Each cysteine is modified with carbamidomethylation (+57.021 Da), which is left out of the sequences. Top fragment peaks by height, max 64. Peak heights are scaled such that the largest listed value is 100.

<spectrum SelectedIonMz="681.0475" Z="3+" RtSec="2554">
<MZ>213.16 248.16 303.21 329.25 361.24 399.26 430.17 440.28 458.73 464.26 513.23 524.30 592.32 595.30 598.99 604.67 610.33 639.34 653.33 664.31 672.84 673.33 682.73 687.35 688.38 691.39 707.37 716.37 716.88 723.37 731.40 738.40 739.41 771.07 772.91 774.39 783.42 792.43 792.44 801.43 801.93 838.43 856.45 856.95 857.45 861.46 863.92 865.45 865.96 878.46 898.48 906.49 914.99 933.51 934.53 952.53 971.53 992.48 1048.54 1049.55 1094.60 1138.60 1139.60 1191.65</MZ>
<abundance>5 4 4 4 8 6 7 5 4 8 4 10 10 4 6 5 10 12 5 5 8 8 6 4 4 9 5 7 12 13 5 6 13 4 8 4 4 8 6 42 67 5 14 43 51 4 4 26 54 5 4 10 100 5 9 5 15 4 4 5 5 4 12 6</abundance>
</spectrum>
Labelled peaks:
248.16 → y2
361.24 → y3
524.30 → y4
639.34 → y5
738.40 → y6
952.53 → y8
1138.60 → y10
716.37 → y13++
772.91 → y14++
801.43 → y15++
865.45 → y16++
914.99 → y17++
971.53 → y18++
213.16 → b2
440.28 → b4
934.53 → y8-H2O
610.33 → y11-H2O++
707.37 → y13-H2O++
792.43 → y15-H2O++
856.45 → y16-H2O++
856.95 → y16-NH3++
906.49 → y17-NH3++
801.93 → y15++ M+1
857.45 → y16-NH3++ M+1
Leading candidate: VLVQGIGHVGETLVDYLTK
Confidence: secure, 99%
Runners-up: nothing close
Molecular formula: C93H153N23O28; Backbone bonds with an ion: 13 of 18; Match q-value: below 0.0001; Stretches of unproven order: G7-V9, G10-E11, T12-L13, T18-K19

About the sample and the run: Source species: Flavobacterium sp. F52. Experimental condition: strain: DSM2064 (UW101); material: whole cells; medium: minimal A medium with xyloglucan. Peptides were generated by digestion with trypsin. Spectrometer: Orbitrap Fusion.